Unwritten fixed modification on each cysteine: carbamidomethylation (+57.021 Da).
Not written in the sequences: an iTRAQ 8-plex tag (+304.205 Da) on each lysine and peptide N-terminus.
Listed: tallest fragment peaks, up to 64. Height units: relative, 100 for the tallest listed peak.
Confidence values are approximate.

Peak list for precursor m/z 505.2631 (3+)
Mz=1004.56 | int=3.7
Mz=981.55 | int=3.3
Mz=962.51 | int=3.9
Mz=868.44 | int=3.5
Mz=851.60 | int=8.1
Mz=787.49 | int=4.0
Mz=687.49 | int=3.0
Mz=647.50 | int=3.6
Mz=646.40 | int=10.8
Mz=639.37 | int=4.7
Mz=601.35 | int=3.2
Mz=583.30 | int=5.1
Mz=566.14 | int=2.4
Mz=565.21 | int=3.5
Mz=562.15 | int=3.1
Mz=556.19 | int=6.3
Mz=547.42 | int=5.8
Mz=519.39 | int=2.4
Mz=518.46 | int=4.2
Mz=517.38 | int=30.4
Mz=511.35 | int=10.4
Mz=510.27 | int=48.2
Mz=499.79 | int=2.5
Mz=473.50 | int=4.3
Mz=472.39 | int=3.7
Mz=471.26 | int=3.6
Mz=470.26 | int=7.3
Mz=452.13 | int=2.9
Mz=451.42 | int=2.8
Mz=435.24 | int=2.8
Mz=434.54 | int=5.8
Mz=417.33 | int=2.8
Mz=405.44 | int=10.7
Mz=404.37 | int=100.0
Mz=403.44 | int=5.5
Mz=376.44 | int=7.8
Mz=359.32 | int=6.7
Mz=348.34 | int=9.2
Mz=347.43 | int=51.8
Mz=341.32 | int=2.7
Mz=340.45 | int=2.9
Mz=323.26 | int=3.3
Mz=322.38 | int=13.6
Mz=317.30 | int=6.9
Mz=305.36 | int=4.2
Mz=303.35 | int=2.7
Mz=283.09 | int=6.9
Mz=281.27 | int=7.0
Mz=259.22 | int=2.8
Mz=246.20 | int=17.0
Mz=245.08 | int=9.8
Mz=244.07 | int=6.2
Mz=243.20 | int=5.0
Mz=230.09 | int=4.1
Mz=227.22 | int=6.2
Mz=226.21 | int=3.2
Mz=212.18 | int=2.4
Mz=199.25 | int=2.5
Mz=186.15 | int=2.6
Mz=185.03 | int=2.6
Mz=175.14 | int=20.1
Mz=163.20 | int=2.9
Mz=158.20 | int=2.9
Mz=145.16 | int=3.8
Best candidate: VIEDNEYTAR - near certain
Error: -3.4 ppm | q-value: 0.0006 | From protein: Tyrosine-protein kinase Lyn (Lyn, Q07014) | Neutral mass: 1512.767 Da | Residues the ladder does not order: D4-N5
Ion assignments: 175.14 [y1], 246.20 [y2], 347.43 [y3], 404.37 [b1], 405.44 [b1 isotope], 510.27 [y4], 511.35 [y4 isotope], 517.38 [b2], 518.46 [b2 isotope], 639.37 [y5], 646.40 [b3], 647.50 [b3 isotope], 868.44 [y7], 1004.56 [b6]

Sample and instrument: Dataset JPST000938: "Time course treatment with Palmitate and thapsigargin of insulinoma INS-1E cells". Sample organism: Rattus rattus. Recorded for this sample: material: INS-1E insulinoma cells; strain: INS-1E. Enzyme used for proteolysis: trypsin. Precursors were fragmented using CID; instrument: LTQ Orbitrap Velos. MS2 resolution: low (0.5 m/z tolerance).